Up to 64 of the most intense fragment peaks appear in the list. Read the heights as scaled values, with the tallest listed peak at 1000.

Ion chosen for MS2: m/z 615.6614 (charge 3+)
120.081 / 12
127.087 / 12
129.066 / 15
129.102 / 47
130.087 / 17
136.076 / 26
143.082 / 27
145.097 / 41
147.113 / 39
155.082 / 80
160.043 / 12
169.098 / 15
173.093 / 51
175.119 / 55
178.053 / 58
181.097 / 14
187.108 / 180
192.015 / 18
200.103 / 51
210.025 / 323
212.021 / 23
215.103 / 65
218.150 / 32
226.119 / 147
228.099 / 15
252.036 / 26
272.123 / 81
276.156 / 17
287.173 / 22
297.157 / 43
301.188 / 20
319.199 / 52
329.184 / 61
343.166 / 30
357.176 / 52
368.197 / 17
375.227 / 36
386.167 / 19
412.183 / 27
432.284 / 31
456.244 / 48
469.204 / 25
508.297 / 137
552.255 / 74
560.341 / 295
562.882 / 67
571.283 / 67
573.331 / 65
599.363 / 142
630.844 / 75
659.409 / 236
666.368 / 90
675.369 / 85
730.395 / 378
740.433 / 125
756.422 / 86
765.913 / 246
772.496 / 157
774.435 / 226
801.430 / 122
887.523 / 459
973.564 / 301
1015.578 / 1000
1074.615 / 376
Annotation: y15++ at 730.395, y10 at 1074.615, y9 at 973.564, y16++ at 765.913, y7 at 774.435, b3-H2O at 226.119, y17++ at 801.430, y13++ at 666.368, y7-H2O at 756.422, y6 at 675.369, b2-H2O at 155.082, y12++ at 630.844, y11++ at 573.331, y6-H2O++ at 329.184, y3 at 319.199, NEL internal at 357.176, b2 at 173.093, AAG internal at 200.103, VNEL internal at 456.244, y1-H2O at 129.102, b4-H2O at 297.157, a2 at 145.097, y1 at 147.113, y2 at 218.150, y4 at 432.284, y3-H2O at 301.188, b5-H2O at 368.197, y1-NH3 at 130.087
Peptide matches:
* ATAAAGAADATAKVNELTAK (99%)
Molecular formula: C77H133N23O29
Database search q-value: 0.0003
Organism: Chlamydomonas reinhardtii
Observed mass: 1843.962 Da
Residues whose order the peaks leave open: A1-T2, G6-A7, A12-K13, N15-E16

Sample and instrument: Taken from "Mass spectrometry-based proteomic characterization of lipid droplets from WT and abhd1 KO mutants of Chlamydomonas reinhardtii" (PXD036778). The specimen is from Chlamydomonas reinhardtii. Recorded for this sample: material: isolated lipid droplets; treatment: nitrogen starvation; genotype: wild type. Digestion: trypsin. MS/MS acquired on Q Exactive HF.